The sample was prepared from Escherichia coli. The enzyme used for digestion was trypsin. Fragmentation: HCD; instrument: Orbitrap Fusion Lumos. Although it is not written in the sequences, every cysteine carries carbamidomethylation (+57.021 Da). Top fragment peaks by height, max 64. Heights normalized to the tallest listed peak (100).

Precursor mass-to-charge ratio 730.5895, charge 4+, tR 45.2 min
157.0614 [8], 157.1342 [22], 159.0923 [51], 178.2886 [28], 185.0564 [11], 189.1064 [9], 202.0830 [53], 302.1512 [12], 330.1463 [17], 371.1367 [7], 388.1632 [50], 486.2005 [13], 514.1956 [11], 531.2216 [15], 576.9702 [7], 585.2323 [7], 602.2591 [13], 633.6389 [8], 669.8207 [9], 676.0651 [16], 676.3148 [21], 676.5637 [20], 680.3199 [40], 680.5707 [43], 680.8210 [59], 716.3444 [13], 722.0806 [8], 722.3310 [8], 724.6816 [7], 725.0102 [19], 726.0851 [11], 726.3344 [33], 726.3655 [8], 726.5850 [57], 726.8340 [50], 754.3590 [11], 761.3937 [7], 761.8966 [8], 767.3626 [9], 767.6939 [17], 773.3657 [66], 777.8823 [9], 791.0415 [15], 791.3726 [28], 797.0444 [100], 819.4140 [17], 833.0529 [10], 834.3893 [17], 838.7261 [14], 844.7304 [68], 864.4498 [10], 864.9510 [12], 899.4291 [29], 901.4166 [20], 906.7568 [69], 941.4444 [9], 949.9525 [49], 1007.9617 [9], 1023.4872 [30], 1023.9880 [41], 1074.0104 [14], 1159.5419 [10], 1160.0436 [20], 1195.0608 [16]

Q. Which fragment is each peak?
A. y3^2+ at 189.1064, y11^2+ at 669.8207, y12^2+ at 726.3655, y14^2+ at 819.4140, y15^2+ at 899.4291, y16^2+ at 949.9525, y16^3+ at 633.6389, y17^2+ at 1023.4872, y18^2+ at 1074.0104, y18^3+ at 716.3444, y19^3+ at 754.3590, y20^2+ at 1159.5419, y20^3+ at 773.3657, y21^2+ at 1195.0608, y21^3+ at 797.0444, y22^3+ at 844.7304, y23^3+ at 906.7568, y23^4+ at 680.3199, b2 at 202.0830, b3 at 388.1632, b4 at 531.2216, b5 at 602.2591, y16-NH3^2+ at 941.4444, b2-NH3 at 185.0564, b3-NH3 at 371.1367, b4-NH3 at 514.1956, b5-NH3 at 585.2323, precursor-H2O^4+ at 726.0851, precursor-NH3^4+ at 726.3344, int WE[Methyl]-CO at 302.1512, int WE[Methyl] at 330.1463, imm W at 159.0923, y23^4+ M+1 at 680.5707, y23^4+ M+2 at 680.8210, precursor-NH3^4+ M+1 at 726.5850, precursor-NH3^4+ M+2 at 726.8340, y17^2+ M+1 at 1023.9880, y20^2+ M+1 at 1160.0436

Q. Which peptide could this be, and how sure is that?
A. SNWE[Methyl]AGNTFTCSVLHEGLHNHHTEK
Estimated probability: 90%
Lower-ranked matches: n/a